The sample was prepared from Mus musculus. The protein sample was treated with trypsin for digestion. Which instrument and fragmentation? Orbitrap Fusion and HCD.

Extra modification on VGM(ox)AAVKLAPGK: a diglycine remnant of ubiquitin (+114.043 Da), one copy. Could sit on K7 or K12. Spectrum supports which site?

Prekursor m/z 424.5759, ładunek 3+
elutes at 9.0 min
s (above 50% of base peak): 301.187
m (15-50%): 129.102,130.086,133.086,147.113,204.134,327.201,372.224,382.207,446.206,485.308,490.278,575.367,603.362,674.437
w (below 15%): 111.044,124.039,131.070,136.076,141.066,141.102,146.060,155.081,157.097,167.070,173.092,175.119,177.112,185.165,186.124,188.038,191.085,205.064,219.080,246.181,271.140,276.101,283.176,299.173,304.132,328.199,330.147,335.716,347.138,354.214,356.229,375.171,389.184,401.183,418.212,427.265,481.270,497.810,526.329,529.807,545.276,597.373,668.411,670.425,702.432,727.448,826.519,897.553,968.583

K7, not K12, is consistent with y1 at 147.113, y3 at 301.187 and y4 at 372.224. The modification is on K7: VGM(ox)AAVK(gg)LAPGK.

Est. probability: 0.99
Assignments:
- 147.113: y1
- 204.134: y2
- 301.187: y3
- 372.224: y4
- 485.308: y5
- 727.448: y6
- 826.519: y7
- 897.553: y8
- 968.583: y9
- 157.097: b2
- 304.132: b3
- 375.171: b4
- 446.206: b5
- 545.276: b6
- 130.086: y1-NH3
- 186.124: y2-H2O
- 283.176: y3-H2O
- 354.214: y4-H2O
- 382.207: b5-CH4SO
- 129.102: a2
- 418.212: a5
- 155.081: internal PG
- 191.085: internal M(ox)A-CO
- 205.064: internal GM(ox)
- 219.080: internal M(ox)A
- 276.101: internal GM(ox)A
- 347.138: internal GM(ox)AA
- 356.229: internal K(gg)L
- 389.184: internal M(ox)AAV
- 427.265: internal K(gg)LA